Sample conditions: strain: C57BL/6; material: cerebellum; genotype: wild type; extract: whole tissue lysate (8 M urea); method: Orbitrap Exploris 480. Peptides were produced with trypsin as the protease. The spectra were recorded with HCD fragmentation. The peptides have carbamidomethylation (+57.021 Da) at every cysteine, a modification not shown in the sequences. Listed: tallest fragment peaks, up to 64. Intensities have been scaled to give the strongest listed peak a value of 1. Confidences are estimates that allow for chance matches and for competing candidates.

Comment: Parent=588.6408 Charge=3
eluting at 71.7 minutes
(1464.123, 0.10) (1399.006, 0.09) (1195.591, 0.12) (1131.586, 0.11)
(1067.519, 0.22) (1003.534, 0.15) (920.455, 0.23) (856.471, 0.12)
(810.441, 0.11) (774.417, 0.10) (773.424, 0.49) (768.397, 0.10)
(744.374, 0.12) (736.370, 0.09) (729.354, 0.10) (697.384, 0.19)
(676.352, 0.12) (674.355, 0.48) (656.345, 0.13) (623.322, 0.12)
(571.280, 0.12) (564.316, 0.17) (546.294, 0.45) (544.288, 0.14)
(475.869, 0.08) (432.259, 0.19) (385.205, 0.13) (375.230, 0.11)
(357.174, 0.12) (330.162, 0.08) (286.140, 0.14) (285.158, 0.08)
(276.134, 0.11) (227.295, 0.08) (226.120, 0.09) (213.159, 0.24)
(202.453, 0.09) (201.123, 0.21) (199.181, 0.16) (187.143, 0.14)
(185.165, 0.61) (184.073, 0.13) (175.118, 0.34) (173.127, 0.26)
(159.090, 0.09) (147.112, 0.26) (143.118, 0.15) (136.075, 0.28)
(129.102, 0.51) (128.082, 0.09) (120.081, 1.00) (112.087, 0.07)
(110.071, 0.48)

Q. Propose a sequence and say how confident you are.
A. IVGDLAQFM[Oxidation]VQNGLSR
Match confidence: 99%

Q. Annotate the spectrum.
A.
175.118 → y1
375.230 → y3
432.259 → y4
546.294 → y5
674.355 → y6
773.424 → y7
920.455 → y8
1067.519 → y9
1195.591 → y10
213.159 → b2
385.205 → b4
697.384 → b7
656.345 → y6-H2O
1003.534 → y9-CH4SO
1131.586 → y10-CH4SO
185.165 → a2
173.127 → LS-CO internal
201.123 → LS internal
276.134 → QF internal
286.140 → GDL internal
357.174 → GDLA internal
112.087 → R-NH3 immonium
120.081 → F immonium

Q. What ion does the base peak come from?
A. mz=120.081; ion=F immonium; description=the immonium ion of phenylalanine

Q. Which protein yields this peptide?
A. Pyruvate carboxylase, mitochondrial (PC, P11498, Homo sapiens), residues 913 to 928 (not unique: other genes encoding it, 2).